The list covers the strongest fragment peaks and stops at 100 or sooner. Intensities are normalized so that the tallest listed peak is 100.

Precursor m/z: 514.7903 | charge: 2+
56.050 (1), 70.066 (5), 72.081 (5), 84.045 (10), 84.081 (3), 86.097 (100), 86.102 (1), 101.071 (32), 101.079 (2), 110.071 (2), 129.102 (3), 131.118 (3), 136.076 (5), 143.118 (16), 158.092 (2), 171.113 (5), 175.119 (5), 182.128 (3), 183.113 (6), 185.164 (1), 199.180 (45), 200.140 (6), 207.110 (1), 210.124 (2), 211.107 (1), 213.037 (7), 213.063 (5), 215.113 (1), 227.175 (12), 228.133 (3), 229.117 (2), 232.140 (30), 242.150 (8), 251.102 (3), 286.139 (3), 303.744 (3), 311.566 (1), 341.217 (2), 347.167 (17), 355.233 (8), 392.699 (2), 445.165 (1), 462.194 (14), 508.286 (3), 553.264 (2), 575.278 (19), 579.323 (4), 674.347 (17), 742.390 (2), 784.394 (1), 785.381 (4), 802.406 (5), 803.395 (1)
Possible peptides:
1) LLQVLDDGR [99%]
Modified residues: none
Molecular formula: C44H77N13O15
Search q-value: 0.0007
Protein's organism: Fructobacillus tropaeoli
Residues the ladder does not order: none
Interpreted peaks: V immonium = 72.081, Q-NH3 immonium = 84.045, L/I immonium = 86.097, Q immonium = 101.071, y1-NH3+ = 158.092, y1+ = 175.119, a2+ = 199.180, int(QV-CO) = 200.140, y2-NH3+ = 215.113, b2+ = 227.175, int(QV) = 228.133, int(LD) = 229.117, y2+ = 232.140, int(LQ) = 242.150, int(LQV) = 341.217, y3+ = 347.167, b3+ = 355.233, y7-H2O++ = 392.699, y4-NH3+ = 445.165, y4+ = 462.194, y5+ = 575.278, y6+ = 674.347, y7-H2O+ = 784.394, y7-NH3+ = 785.381, y7+ = 802.406

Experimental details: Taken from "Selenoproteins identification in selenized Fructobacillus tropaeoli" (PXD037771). The sample was prepared from Fructobacillus tropaeoli. The sample: strain: CRL 2034; material: cell-free extract; medium: MRSf; time: 24 h growth; extract: size-exclusion chromatography selenium peak fraction, trypsin digest. Protease used: trypsin. Acquisition: HCD on Q Exactive HF.